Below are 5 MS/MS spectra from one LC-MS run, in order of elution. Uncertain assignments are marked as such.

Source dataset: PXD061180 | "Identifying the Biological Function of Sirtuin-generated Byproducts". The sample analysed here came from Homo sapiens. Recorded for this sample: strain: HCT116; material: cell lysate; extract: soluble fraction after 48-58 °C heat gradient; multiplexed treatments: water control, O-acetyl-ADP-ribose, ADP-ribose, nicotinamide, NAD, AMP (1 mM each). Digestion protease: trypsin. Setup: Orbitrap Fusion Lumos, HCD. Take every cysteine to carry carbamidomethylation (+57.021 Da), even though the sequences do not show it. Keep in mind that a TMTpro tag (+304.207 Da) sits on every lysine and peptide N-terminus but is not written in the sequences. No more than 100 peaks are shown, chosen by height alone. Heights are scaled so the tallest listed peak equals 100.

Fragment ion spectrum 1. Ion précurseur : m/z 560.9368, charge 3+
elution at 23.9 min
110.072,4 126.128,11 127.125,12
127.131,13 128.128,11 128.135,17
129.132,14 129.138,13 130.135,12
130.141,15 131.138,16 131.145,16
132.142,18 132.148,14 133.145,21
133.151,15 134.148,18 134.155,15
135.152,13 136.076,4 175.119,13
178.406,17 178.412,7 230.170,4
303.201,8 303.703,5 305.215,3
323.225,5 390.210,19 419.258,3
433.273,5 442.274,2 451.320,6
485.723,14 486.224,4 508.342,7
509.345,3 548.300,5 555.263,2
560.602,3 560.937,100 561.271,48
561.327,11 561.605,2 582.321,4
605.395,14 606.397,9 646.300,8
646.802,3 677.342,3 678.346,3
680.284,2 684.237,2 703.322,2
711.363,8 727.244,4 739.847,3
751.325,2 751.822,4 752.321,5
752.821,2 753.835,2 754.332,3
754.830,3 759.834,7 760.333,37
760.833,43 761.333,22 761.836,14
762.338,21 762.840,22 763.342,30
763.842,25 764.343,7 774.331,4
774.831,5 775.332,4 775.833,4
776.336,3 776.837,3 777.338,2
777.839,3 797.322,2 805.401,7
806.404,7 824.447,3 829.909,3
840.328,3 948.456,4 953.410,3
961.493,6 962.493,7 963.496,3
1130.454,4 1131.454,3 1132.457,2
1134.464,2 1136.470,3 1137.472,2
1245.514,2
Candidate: unknown

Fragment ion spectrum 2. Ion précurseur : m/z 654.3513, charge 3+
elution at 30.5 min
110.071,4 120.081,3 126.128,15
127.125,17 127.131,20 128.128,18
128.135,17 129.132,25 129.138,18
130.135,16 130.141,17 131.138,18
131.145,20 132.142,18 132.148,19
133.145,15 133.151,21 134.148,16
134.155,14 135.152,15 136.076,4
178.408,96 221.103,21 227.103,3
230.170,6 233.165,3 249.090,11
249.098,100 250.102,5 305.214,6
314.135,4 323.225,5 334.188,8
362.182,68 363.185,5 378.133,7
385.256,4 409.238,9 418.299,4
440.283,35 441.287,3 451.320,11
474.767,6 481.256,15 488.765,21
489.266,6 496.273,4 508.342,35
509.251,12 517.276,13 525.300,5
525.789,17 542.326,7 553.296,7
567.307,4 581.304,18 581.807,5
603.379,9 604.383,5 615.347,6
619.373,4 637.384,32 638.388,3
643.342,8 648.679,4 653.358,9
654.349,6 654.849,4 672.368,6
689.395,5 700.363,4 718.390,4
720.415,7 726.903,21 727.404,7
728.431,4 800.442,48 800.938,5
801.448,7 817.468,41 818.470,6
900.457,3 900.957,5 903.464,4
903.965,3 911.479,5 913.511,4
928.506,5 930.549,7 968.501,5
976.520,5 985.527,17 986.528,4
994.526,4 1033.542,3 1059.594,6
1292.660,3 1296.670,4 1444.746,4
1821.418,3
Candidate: Q[-17.0265]HLFYGQYEGK
Confidence: fair
Runners-up: none in contention
Peak identities:
451.32: y1 +K
508.34: y2 +G
637.38: y3 +E
800.44: y4 +Y
928.51: y5 +Q
985.53: y6 +G
976.52: b5
488.77: b5(2+)
1033.54: b6 +G
517.28: b6(2+)
581.30: b7(2+) +Q
619.37: y3-H2O
911.48: y5-NH3
968.50: y6-NH3
648.68: parent-NH3(3+)
654.35: parent(3+)
110.07: imm. H
120.08: imm. F
136.08: imm. Y
305.21: cleaved tag
126.13: tag reporter
127.13: tag reporter
127.13: tag reporter
128.13: tag reporter
128.14: tag reporter
129.13: tag reporter
129.14: tag reporter
130.14: tag reporter
130.14: tag reporter
131.14: tag reporter
131.15: tag reporter
132.14: tag reporter
132.15: tag reporter
133.15: tag reporter
133.15: tag reporter
134.15: tag reporter
134.16: tag reporter
135.15: tag reporter
489.27: b5(2+) M+1
581.81: b7(2+) M+1
638.39: y3 M+1
801.45: y4 M+1
986.53: y6 M+1

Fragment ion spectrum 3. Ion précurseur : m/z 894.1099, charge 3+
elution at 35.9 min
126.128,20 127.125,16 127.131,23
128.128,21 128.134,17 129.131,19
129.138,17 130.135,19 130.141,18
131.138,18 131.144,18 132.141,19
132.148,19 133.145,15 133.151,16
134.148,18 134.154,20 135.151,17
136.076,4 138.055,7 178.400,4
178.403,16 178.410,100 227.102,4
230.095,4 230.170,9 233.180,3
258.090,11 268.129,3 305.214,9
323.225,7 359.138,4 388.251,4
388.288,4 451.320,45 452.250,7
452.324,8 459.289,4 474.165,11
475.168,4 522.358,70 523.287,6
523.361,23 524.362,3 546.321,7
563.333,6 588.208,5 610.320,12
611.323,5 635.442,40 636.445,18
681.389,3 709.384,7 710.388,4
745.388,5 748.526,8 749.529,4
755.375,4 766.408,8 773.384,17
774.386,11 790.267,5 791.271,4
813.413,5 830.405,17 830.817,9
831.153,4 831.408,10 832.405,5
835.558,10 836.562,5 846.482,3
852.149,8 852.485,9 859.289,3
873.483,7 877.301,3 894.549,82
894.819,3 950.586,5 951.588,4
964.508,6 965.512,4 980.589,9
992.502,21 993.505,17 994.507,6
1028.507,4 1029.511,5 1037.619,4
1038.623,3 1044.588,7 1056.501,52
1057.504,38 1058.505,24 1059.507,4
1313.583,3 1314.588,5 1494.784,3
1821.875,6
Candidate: M[+15.9949]ASYGPEPCTDNSDSLIAK
Confidence: firm
Runners-up: none in contention
Peak identities:
451.32: y1 +K
522.36: y2 +A
635.44: y3 +I
748.53: y4 +L
835.56: y5 +S
950.59: y6 +D
1037.62: y7 +S
452.25: b1 +M[+15.9949]
523.29: b2 +A
610.32: b3 +S
773.38: b4 +Y
830.41: b5 +G
1056.50: b7 +PE
1313.58: b9 +PC
459.29: b2-CH4SO
546.32: b3-CH4SO
709.38: b4-CH4SO
755.38: b4-H2O
766.41: b5-CH4SO
992.50: b7-CH4SO
745.39: a4
1028.51: a7
227.10: int. PE
230.10: int. PC-CO
258.09: int. PC
359.14: int. PCT
474.17: int. PCTD
588.21: int. PCTDN
136.08: imm. Y
305.21: cleaved tag
126.13: tag reporter
127.13: tag reporter
127.13: tag reporter
128.13: tag reporter
128.13: tag reporter
129.13: tag reporter
129.14: tag reporter
130.14: tag reporter
130.14: tag reporter
131.14: tag reporter
131.14: tag reporter
132.14: tag reporter
132.15: tag reporter
133.15: tag reporter
133.15: tag reporter
134.15: tag reporter
134.15: tag reporter
135.15: tag reporter
452.32: y1 M+1
475.17: int. PCTD M+1
523.36: y2 M+1
524.36: y2 M+2
611.32: b3 M+1
636.45: y3 M+1
710.39: b4-CH4SO M+1
749.53: y4 M+1
774.39: b4 M+1
831.41: b5 M+1
832.41: b5 M+2
836.56: y5 M+1
951.59: y6 M+1
993.51: b7-CH4SO M+1
994.51: b7-CH4SO M+2
1029.51: a7 M+1
1038.62: y7 M+1
1057.50: b7 M+1
1058.51: b7 M+2
1059.51: b7 M+3
1314.59: b9 M+1

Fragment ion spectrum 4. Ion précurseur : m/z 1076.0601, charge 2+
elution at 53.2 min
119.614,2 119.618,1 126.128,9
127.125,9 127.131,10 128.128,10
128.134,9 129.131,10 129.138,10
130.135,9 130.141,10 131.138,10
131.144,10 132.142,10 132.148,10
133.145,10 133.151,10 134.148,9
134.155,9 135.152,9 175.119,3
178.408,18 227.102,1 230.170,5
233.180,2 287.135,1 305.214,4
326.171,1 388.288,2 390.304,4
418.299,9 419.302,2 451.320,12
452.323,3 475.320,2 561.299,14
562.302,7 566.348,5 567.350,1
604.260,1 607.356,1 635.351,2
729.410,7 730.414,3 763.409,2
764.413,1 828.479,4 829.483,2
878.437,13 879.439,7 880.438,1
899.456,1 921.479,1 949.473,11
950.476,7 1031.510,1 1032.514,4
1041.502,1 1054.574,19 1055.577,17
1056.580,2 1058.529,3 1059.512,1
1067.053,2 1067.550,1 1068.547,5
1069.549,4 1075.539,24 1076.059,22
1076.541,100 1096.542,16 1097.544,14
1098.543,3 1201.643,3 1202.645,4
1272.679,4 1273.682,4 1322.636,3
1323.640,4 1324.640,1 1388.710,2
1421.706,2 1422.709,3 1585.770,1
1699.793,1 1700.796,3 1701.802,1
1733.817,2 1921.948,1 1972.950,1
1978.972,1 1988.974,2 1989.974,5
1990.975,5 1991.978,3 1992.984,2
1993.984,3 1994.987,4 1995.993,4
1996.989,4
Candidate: LGCQDAFPEVYDK at M+1
Confidence: firm
Runners-up: none in contention
Peak identities:
451.32: y1 +K
566.35: y2 +D
729.41: y3 +Y
828.48: y4 +V
1054.57: y6 +PE
1201.64: y7 +F
1272.68: y8 +A
418.30: b1 +L
475.32: b2 +G
635.35: b3 +C
763.41: b4 +Q
878.44: b5 +D
949.47: b6 +A
1096.54: b7 +F
1322.64: b9 +PE
1421.71: b10 +V
1699.79: b12 +YD
390.30: a1
607.36: a3
921.48: a6
1068.55: a7
1067.05: parent-NH3(2+)
227.10: int. PE
326.17: int. PEV
604.26: int. PEVYD
305.21: cleaved tag
126.13: tag reporter
127.13: tag reporter
127.13: tag reporter
128.13: tag reporter
128.13: tag reporter
129.13: tag reporter
129.14: tag reporter
130.14: tag reporter
130.14: tag reporter
131.14: tag reporter
131.14: tag reporter
132.14: tag reporter
132.15: tag reporter
133.15: tag reporter
133.15: tag reporter
134.15: tag reporter
134.16: tag reporter
135.15: tag reporter
419.30: b1 M+1
452.32: y1 M+1
567.35: y2 M+1
730.41: y3 M+1
764.41: b4 M+1
829.48: y4 M+1
879.44: b5 M+1
880.44: b5 M+2
950.48: b6 M+1
1055.58: y6 M+1
1056.58: y6 M+2
1067.55: parent-NH3(2+) M+1
1069.55: a7 M+1
1097.54: b7 M+1
1098.54: b7 M+2
1202.65: y7 M+1
1273.68: y8 M+1
1323.64: b9 M+1
1324.64: b9 M+2
1422.71: b10 M+1
1700.80: b12 M+1
1701.80: b12 M+2

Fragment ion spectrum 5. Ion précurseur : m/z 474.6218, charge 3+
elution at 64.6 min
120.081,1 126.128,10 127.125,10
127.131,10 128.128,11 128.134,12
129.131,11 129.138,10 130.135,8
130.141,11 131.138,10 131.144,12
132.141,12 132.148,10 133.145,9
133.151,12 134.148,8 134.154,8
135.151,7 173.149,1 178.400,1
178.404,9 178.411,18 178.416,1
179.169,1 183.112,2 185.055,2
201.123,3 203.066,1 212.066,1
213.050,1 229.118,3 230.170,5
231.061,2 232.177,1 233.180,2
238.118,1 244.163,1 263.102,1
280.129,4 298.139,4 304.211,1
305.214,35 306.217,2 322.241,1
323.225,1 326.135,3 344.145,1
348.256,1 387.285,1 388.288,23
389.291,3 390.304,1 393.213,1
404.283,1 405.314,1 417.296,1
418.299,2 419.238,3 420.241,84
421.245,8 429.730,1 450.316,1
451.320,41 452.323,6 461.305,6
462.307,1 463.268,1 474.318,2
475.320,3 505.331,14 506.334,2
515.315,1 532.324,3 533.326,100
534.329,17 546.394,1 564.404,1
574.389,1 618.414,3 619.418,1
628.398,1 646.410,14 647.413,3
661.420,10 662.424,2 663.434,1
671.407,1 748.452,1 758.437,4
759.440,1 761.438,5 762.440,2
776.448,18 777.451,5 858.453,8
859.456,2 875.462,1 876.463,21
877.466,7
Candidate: not identified